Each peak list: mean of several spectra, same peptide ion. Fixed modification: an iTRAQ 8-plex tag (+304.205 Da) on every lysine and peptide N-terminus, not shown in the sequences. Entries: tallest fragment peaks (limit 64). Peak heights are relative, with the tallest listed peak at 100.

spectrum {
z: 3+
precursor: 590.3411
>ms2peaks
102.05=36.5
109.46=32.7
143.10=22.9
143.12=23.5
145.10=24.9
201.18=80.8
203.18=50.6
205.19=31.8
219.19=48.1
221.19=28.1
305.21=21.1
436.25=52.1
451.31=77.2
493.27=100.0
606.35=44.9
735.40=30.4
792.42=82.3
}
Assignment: MGIEGIAENVK (prob. 99%)
PTMs: only the fixed ones | Chemical formula: C63[13C]14H133N19[15N]2O23S | Calculated monoisotopic mass: 1768.0014 Da | Explained intensity: 56% | Bond coverage: 6 of 10 | Taxon: Arabidopsis thaliana | Residues whose order the peaks leave open: I6-V10
Identified fragments: 102.05 imm(E), 305.21 cleaved tag, 436.25 b1, 451.31 y1, 493.27 b2, 606.35 b3, 735.40 b4, 792.42 b5

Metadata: Species: Arabidopsis thaliana. The peptide ions were fragmented by HCD.